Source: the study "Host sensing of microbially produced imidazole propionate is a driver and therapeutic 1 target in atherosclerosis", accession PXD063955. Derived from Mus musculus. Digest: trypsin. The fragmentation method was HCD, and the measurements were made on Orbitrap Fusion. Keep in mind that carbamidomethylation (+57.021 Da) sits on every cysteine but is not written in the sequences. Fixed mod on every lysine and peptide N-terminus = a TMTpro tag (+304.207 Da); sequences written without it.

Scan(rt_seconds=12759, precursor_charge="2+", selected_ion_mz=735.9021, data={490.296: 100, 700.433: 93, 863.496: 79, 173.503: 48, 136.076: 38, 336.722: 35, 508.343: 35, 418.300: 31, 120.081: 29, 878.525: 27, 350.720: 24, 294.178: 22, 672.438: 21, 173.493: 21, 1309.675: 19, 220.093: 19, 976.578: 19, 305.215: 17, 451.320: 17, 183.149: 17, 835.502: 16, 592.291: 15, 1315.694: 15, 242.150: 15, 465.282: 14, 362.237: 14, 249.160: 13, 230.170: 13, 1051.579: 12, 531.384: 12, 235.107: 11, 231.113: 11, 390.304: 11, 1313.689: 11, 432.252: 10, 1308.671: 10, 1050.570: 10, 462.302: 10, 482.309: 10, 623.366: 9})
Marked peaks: 220.09 = y(2); 362.24 = b(1); 490.30 = b(2); 700.43 = b(4); 863.50 = b(5); 976.58 = b(6); 462.30 = a(2); 672.44 = a(4); 835.50 = a(5); 235.11 = FS internal; 242.15 = IQ internal; 120.08 = immonium F; 136.08 = immonium Y; 305.22 = intact tag
Candidate sequences:
* GQPIYIQFSN | confident, 99%
Chemical formula: C62[13C]7H104N14[15N]2O19; Monoisotopic mass: 1469.7839 Da; Error: +3.9 ppm; Protein: Polypyrimidine tract-binding protein 1 (Ptbp1, P17225); Position in protein: 122-131; Measured neutral mass: 1469.790 Da; Specificity: one end was not made by the enzyme; Stretches of unproven order: P3-I4, Q7-F8, S9-N10